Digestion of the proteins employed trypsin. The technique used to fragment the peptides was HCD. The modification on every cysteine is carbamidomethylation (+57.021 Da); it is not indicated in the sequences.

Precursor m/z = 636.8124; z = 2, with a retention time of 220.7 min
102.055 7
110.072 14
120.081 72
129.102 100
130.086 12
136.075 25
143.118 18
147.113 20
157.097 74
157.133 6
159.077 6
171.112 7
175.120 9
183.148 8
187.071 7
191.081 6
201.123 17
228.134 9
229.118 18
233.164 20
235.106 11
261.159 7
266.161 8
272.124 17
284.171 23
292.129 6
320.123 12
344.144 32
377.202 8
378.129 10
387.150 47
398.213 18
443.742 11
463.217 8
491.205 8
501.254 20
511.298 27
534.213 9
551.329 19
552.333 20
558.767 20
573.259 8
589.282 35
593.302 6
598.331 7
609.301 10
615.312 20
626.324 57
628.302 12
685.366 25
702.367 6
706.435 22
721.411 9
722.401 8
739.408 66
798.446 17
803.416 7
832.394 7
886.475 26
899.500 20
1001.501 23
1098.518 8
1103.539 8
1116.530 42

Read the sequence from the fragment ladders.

The uncharged mass of the precursor at m/z 636.8124 (2+) is 1271.610 Da.

In the y series, reading runs from the C-terminus and begins at water plus a proton (19.018):
y1 147.113: +128.095 = K
y2 284.171: +137.058 = H
y3 398.213: +114.042 = N
y4 511.298: +113.085 = L/I
y5 626.324: +115.026 = D
y6 739.408: +113.084 = L/I
y7 886.475: +147.067 = F
y8 1001.501: +115.026 = D
y9 1116.530: +115.029 = D
Remaining mass between the last y ion and MH+: 156.09 = a gap that may be R, or G + V (this step gives no order)

b series, N-terminal residue first, counted from a proton (1.007):
b 157.097: +156.090 = a gap that may be R, or G + V (this step gives no order)
b 272.124: +115.027 = D
b 387.150: +115.026 = D
b 534.213: +147.063 = F

Partial sequence: {156.090}DDFLDLNHK. Each L may be isoleucine.

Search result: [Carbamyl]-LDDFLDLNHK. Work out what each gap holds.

156.090: [Carbamyl]-L, 156.090 by calculation
Calculated mass 1271.615 Da; observed 1271.610 Da.

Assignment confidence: confident, 99%
Peaks accounted for:
* 129.102 = a1
* 157.097 = b1
* 120.081 = Imm-F
* 739.408 = y6
* 626.324 = y5
* 387.150 = b3
* 1116.530 = y9
* 511.298 = y4
* 886.475 = y7
* 284.171 = y2
* 1001.501 = y8
* 501.254 = y8²⁺
* 558.767 = y9²⁺
* 233.164 = int FL-CO
* 147.113 = y1
* 398.213 = y3
* 229.118 = int LD
* 272.124 = b2
* 201.123 = int LD-CO
* 110.072 = Imm-H
* 628.302 = parent-NH3²⁺
* 130.086 = y1-NH3
* 443.742 = y7²⁺
* 378.129 = int DDF
* 609.301 = y5-NH3
* 228.134 = int LN
* 534.213 = b4
* 266.161 = y2-H2O
* 1098.518 = y9-H2O
* 261.159 = int FL